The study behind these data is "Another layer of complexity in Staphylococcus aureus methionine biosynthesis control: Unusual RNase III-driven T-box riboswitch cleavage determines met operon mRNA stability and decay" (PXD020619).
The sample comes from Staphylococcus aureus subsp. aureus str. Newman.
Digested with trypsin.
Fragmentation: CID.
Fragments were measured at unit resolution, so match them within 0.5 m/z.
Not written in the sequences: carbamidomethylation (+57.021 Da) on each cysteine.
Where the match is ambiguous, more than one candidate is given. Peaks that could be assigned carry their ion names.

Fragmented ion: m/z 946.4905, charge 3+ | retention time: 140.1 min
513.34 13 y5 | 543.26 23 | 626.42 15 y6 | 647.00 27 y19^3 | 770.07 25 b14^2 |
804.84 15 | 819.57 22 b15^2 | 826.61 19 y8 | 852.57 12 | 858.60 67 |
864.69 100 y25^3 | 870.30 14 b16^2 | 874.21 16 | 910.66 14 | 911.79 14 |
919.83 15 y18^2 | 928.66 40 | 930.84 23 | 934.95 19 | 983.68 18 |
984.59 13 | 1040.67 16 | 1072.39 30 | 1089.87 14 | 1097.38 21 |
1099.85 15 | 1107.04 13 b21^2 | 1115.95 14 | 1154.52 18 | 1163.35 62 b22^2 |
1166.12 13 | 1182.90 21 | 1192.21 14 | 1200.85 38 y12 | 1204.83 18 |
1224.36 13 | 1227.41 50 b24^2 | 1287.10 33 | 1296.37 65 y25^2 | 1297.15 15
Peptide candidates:
#1 VFPELNSLVGHTLMVTDGTSLLGADDK(+8.01), 90%
Modified residues: a heavy SILAC label on K27
Chemical formula: C118[13C]6H201N29[15N]2O42S
Monoisotopic mass: 2836.4408 Da
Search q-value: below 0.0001
Source protein: Peptidase T (pepT, A6QF52)
Position in protein: 116-142
Order not fixed by the main ion series: V1-F2, P3-L8, G10-M14, D17-T19, S20-L21, G23-A24, D25-K27